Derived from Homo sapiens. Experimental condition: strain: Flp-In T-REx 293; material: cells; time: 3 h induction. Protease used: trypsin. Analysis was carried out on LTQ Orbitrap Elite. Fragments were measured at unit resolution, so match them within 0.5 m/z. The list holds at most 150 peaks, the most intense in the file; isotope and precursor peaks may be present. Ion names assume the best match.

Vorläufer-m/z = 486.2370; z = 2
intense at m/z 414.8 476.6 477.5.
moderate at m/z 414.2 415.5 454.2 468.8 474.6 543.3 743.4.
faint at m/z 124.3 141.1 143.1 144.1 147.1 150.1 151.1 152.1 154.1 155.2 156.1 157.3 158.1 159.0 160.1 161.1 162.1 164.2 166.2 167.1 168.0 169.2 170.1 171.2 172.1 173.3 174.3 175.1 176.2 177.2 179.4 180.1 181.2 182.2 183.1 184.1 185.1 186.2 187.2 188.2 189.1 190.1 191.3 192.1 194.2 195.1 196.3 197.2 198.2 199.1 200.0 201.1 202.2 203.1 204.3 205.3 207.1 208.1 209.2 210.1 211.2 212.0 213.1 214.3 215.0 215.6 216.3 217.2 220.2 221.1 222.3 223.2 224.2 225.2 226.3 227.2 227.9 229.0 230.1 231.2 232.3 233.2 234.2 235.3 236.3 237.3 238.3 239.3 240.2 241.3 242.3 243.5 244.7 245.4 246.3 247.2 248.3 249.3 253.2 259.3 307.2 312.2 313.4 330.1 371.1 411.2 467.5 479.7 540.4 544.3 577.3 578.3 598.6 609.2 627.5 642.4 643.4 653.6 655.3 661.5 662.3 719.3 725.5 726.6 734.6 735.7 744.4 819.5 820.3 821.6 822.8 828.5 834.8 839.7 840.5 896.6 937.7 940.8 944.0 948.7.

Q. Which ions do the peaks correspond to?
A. y5 642.4; y6 743.4; b2 229.0; b3 330.1; b2-NH3 212.0; b3-H2O 312.2; y4 or b5 543.3; p-H2O^2+ 477.5; y5 isotope 643.4; y6 isotope 744.4

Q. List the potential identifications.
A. NNTVNTM[Oxidation]R[Label:13C(6)]
How sure: high

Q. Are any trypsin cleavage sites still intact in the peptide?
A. Missed cleavages: none.